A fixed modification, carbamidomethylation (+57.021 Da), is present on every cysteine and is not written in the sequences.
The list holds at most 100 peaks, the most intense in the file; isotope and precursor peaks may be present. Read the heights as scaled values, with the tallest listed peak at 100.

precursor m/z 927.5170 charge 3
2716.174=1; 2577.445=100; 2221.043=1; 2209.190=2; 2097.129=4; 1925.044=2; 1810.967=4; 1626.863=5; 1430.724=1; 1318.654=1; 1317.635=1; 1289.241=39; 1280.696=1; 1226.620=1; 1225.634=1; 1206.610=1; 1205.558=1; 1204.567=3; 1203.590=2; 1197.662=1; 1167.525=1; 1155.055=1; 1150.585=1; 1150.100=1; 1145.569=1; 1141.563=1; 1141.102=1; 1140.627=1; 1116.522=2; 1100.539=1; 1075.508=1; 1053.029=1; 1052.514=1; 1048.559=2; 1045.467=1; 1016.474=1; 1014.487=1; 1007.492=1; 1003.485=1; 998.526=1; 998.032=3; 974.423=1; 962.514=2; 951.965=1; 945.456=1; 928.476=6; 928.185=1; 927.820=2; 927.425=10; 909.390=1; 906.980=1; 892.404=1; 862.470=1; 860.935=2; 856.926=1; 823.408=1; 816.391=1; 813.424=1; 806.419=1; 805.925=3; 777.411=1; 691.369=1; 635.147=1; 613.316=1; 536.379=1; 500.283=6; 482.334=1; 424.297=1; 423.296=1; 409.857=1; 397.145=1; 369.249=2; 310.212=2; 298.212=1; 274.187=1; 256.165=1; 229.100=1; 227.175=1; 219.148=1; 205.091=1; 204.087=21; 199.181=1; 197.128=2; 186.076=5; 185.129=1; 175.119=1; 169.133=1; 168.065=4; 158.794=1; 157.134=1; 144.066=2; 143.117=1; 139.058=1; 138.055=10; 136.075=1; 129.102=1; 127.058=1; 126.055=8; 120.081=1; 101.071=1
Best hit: no peptide assigned
Precursor neutral mass: 2779.529 Da

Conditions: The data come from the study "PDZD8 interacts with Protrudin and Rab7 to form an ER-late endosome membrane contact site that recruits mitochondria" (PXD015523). Organism: Homo sapiens. Experimental condition: strain: HCT116; material: cells; treatment: DSP crosslinking; extract: immunoprecipitation, on-bead tryptic digest. Proteins were digested with trypsin. What were the spectra measured on? Q Exactive Plus. The peak lists were processed by MaxQuant, which moves fragments of known charge to their 1+ m/z.